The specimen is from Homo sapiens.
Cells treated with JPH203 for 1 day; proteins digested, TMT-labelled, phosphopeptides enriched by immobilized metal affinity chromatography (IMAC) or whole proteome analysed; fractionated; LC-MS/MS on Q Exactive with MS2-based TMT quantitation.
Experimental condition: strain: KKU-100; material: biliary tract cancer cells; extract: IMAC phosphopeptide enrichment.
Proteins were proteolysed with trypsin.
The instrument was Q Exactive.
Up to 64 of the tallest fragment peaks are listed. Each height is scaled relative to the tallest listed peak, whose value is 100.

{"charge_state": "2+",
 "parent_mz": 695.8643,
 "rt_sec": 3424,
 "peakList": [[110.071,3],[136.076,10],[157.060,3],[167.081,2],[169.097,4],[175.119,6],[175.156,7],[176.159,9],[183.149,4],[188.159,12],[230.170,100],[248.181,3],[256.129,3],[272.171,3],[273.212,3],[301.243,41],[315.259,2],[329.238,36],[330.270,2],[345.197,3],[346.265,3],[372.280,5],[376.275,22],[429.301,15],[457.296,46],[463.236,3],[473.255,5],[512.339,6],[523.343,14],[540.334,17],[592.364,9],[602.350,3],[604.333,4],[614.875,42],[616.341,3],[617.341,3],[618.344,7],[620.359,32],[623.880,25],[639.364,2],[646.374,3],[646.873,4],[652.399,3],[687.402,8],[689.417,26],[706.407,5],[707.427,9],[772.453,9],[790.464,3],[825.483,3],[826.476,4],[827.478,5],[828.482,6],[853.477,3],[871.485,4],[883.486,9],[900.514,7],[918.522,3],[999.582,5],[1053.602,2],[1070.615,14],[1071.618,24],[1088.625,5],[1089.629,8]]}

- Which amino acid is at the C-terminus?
  Lysine, written K.

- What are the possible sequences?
  [TMT6plex]-VQM[Oxidation]PS[Phospho]FK[TMT6plex] (0.99)

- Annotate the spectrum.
  230.170: cleaved tag, 457.296: b2, 301.243: a1, 329.238: b1, 689.417: y4-H3PO4, 376.275: y1, 540.334: b3-CH4SO, 429.301: a2, 523.343: y2, 592.364: y3-H3PO4, 604.333: b3, 646.873: p-H3PO4++

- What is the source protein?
  Protein AHNAK2 (AHNAK2, Q8IVF2), residues 1579 to 1585.

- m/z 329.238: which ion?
  The peak at m/z 329.238 belongs to b1, i.e. the first residue (V), charge 1+.